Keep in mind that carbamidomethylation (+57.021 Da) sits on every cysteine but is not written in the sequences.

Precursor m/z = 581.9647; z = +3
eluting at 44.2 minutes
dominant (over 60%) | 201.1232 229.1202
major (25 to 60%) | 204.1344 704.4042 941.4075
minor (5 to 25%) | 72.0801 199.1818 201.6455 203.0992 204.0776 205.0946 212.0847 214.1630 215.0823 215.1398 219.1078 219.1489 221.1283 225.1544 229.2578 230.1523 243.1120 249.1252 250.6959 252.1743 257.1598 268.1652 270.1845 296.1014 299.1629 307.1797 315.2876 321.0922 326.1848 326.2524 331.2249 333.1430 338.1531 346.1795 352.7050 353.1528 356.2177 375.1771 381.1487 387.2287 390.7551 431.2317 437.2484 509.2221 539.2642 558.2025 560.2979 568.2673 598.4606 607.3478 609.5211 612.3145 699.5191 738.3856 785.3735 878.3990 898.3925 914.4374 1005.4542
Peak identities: 229.1202 is b2 | 201.1232 is a2 | 704.4042 is y6 | 941.4075 is b9 | 607.3478 is y5 | 437.2484 is y3 | 72.0801 is imm. V | 268.1652 is internal VPA | 257.1598 is y2-NH3 | 785.3735 is b15 2+ | 352.7050 is y6 2+ | 381.1487 is internal DHQ
ID: VEAGDHQGFVPAVYVR (prob. 90%)
Chemical formula: C79H118N22O23
Mass error: -1.0 ppm
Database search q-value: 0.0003
Source protein: Spectrin alpha, erythrocytic 1 (SPTA1, A0ABI7X200)

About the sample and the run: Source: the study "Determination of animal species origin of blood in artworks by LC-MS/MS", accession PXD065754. Recorded for this sample: extract: tryptic peptide digest. Cleavage enzyme: trypsin. Instrument for these spectra: timsTOF HT.